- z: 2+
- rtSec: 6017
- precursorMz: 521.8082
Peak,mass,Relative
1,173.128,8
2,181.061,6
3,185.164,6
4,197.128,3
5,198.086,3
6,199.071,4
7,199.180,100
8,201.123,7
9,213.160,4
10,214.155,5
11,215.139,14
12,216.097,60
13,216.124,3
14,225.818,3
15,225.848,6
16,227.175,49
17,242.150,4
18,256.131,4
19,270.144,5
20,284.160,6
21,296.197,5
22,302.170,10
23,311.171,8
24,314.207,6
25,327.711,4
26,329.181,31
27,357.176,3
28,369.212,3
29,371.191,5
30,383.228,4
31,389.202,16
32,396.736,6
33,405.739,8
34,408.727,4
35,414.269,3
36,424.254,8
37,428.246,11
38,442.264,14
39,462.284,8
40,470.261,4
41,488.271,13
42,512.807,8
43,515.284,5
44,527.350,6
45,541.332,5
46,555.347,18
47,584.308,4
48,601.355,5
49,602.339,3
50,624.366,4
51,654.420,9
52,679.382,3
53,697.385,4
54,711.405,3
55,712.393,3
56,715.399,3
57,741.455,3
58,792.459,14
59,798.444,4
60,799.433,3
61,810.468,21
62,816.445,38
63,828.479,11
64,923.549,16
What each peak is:
y5	515.284
y7 +LI	741.455
b2 +LT	215.139
b3 +S	302.170
b8	828.479
y4-NH3	383.228
b2-H2O	197.128
b3-H2O	284.160
b8-H2O	810.468
b8-H2O^2	405.739
prec-H2O^2	512.807
Best candidate: LTSLIDGKVP (prob. 45%); alternatively other (prob. 55%)
Neutral mass: 1041.602 Da

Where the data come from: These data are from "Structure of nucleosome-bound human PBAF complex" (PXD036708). Organism(s): Homo sapiens. Sample conditions: strain: Expi293F; material: purified recombinant PBAF complex bound to acetylated nucleosome; treatment: DSS cross-linking with ADP-BeF3. The protease here was trypsin. Data were collected with HCD fragmentation on Q Exactive.